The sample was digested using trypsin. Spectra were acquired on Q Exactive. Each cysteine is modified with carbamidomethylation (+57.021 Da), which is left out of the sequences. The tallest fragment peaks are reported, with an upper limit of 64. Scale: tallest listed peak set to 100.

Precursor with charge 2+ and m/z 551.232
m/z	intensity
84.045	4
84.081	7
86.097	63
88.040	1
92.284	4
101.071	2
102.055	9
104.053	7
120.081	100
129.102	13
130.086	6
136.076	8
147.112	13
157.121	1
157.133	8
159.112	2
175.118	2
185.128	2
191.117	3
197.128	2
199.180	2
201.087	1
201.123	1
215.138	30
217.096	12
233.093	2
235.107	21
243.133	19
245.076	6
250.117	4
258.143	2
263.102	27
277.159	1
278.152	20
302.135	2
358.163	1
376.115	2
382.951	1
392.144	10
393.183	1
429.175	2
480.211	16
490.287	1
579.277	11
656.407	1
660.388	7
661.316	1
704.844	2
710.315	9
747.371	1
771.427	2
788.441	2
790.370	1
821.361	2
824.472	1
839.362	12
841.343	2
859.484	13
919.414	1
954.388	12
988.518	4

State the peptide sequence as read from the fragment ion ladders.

Given a precursor m/z of 551.232 and a charge of 2+, the neutral mass equals 1100.449 Da.

The y series goes from the C-terminus, and its starting value is water plus a proton (19.018):
y1 147.112: +128.094 = K
y2 278.152: +131.040 = M
y3 393.183: +115.031 = D
y4 480.211: +87.028 = S
y5 579.277: +99.066 = V
y6 710.315: +131.038 = M
y7 839.362: +129.047 = E
y8 954.388: +115.026 = D
Interval from the last y ion to the full peptide (MH+): 147.07 = F

b ions, from the N-terminus, starting at a proton (1.007):
b2 263.102: +262.095 = a mass that would fit D + F, or M + M
b3 392.144: +129.042 = E

Spectrum assigned to FDEMVSDMK (calc. 1100.452 Da).

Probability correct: 99%
Peak assignments:
mz,ion
84.045,imm E-H2O
84.081,imm K-NH3
88.040,imm D
102.055,imm E
104.053,imm M
120.081,imm F
129.102,y1-H2O
130.086,y1-NH3
147.112,y1
235.107,a2
245.076,DE internal
263.102,b2
278.152,y2
302.135,VSD internal
376.115,DEM internal
392.144,b3
393.183,y3
480.211,y4
579.277,y5
710.315,y6
839.362,y7
954.388,y8